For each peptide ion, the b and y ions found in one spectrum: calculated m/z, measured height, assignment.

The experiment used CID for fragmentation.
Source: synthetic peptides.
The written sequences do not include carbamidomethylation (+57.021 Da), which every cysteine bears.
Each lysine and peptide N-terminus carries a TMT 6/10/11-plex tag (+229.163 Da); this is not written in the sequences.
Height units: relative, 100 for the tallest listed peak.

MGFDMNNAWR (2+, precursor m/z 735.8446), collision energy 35
361.198 12 y2
418.232 7 b2
432.235 3 y3
546.278 4 y4
555.743 7 y9^2
565.301 9 b3
660.321 4 y5
680.328 100 b4
791.362 100 y6
811.368 8 b5
906.389 10 y7
925.411 10 b6
1039.454 11 b7
1053.457 6 y8
1110.491 53 b8
1296.570 12 b9

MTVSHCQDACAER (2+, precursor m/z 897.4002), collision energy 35
361.211 20 b1
375.199 1 y3
462.258 21 b2
473.228 2 b6^2
505.195 1 y8^2
561.327 21 b3
573.724 4 y9^2
606.266 100 y5
617.240 5 y10^2
630.289 13 b9^2
648.359 26 b4
666.775 4 y11^2
710.304 5 b10^2
717.298 13 y12^2
721.293 3 y6
745.823 14 b11^2
785.418 11 b5
810.344 26 b12^2
849.352 23 y7
945.448 9 b6
1009.383 17 y8
1073.507 11 b7
1146.442 29 y9
1188.534 80 b8
1233.474 50 y10
1259.571 4 b9
1332.542 10 y11
1419.602 2 b10
1433.590 16 y12
1490.639 3 b11
1619.681 8 b12

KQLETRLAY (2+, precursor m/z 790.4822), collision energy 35
479.310 13 b4^2
522.303 4 y4
529.834 4 b5^2
587.428 47 b1
607.885 57 b6^2
623.351 100 y5
664.427 33 b7^2
699.945 48 b8^2
715.487 10 b2
752.394 6 y6
828.571 12 b3
865.478 7 y7
957.613 100 b4
993.536 11 y8
1058.661 3 b5

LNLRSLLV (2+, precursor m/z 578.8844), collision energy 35
231.170 8 y2
294.197 1 y5^2
343.254 12 b1
344.254 4 y3
350.739 1 y6^2
363.745 14 b4^2
407.261 12 b5^2
407.761 3 y7^2
431.286 3 y4
457.297 10 b2
463.803 34 b6^2
520.345 100 b7^2
587.388 5 y5
700.472 5 y6
813.514 1 b5
814.515 16 y7
926.598 6 b6
1039.682 1 b7

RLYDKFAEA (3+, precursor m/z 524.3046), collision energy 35
193.639 4 b1^2
219.098 2 y2
331.713 4 b3^2
389.226 100 b4^2
567.855 2 b5^2
641.390 11 b6^2
662.419 13 b3
676.908 11 b7^2
741.429 11 b8^2
777.446 9 b4
794.461 31 y5